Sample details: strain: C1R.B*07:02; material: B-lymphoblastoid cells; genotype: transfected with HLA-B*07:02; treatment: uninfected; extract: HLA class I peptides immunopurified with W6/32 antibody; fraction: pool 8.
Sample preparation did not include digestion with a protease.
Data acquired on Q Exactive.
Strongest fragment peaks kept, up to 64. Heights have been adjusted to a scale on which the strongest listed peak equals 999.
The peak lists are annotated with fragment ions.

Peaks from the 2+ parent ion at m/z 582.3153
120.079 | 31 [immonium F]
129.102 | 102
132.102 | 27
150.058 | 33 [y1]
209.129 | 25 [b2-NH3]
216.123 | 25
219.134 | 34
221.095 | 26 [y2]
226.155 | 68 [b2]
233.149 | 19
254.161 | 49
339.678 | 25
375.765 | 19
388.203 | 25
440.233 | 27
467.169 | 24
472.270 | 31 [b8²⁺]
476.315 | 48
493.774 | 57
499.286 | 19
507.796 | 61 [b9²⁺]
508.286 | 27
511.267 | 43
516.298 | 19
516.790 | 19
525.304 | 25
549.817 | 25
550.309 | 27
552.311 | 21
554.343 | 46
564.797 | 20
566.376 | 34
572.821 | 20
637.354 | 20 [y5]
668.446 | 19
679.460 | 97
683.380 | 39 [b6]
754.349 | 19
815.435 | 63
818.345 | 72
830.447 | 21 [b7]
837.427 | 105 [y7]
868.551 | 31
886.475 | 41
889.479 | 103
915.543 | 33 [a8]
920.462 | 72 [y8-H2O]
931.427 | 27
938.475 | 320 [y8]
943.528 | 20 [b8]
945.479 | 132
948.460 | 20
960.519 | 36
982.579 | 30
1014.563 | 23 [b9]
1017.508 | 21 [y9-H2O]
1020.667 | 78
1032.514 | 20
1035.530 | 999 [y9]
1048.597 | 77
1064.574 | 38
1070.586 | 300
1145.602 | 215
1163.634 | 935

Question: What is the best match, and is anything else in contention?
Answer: {"KPTAERFIAM": 0.99}

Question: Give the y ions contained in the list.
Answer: y1, y2, y5, y7, y8 and y9.